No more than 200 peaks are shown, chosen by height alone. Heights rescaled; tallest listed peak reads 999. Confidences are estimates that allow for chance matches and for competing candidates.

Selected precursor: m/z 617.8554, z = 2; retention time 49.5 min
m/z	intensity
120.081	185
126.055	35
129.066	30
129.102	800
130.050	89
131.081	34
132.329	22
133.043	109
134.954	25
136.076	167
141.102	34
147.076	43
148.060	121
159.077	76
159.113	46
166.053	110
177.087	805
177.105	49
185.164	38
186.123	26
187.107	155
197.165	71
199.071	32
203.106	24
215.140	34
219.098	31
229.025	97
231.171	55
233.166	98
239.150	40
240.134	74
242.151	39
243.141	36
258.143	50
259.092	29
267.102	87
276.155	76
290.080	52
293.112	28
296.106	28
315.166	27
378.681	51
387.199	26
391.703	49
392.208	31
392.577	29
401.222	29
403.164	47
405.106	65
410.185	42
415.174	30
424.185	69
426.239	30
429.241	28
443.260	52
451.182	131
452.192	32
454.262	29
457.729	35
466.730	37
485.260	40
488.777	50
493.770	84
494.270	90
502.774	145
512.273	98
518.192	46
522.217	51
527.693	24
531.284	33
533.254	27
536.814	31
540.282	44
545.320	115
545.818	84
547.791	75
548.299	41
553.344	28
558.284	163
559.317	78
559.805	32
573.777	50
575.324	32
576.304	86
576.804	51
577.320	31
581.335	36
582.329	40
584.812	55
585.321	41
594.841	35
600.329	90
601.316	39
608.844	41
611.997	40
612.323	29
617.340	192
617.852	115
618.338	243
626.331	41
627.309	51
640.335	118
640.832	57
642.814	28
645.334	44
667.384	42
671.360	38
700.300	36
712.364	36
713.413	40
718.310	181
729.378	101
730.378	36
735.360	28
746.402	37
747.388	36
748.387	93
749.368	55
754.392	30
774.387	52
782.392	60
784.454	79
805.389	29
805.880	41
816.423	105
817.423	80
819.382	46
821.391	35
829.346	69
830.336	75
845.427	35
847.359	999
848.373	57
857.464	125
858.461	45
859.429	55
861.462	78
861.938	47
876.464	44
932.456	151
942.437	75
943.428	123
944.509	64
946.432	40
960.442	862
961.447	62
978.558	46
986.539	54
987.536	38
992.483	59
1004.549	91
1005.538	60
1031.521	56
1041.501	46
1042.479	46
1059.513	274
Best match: KQLTEEKFIV, probability 0.90
Modifications: none
Chemical formula: C57H95N13O17
Precursor error: -0.5 ppm
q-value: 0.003
Protein match: 26S proteasome regulatory subunit 10B (PSMC6, P62333)
Precursor neutral mass: 1233.696 Da
Residues the ladder does not order: K1-Q2, L3-E5
Ion assignments:
* 120.081 = F immonium
* 231.171 = y_2
* 239.150 = b_2-H2O
* 240.134 = b_2-NH3
* 429.241 = b_7++
* 454.262 = b_4-NH3
* 493.770 = b_8-H2O++
* 494.270 = b_8-NH3++
* 502.774 = b_8++
* 559.317 = b_9++
* 582.329 = b_5-H2O
* 600.329 = b_5
* 608.844 = prec-H2O++
* 617.852 = prec++
* 712.364 = b_6-NH3
* 729.378 = b_6
* 730.378 = b_6 M+1
* 746.402 = y_6-H2O
* 747.388 = y_6-NH3
* 857.464 = b_7
* 858.461 = b_7 M+1
* 978.558 = y_8
* 986.539 = b_8-H2O
* 987.536 = b_8-H2O M+1
* 1004.549 = b_8
Apparently also in the isolation window: KNSLDC(+57.02)EIVSA, 2+, precursor 618.30. Ions: y_2 177.087, y_3 276.155, b_4 443.260, b_7 847.359, b_8 960.442, b_9 1059.513

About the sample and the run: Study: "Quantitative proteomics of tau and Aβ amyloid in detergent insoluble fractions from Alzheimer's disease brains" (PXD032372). Species sampled: Homo sapiens. Sample conditions: material: frontal cortex; clinical group: Alzheimer's disease. Proteolytic enzyme: Lys-N. Which instrument and fragmentation? Orbitrap Eclipse and HCD.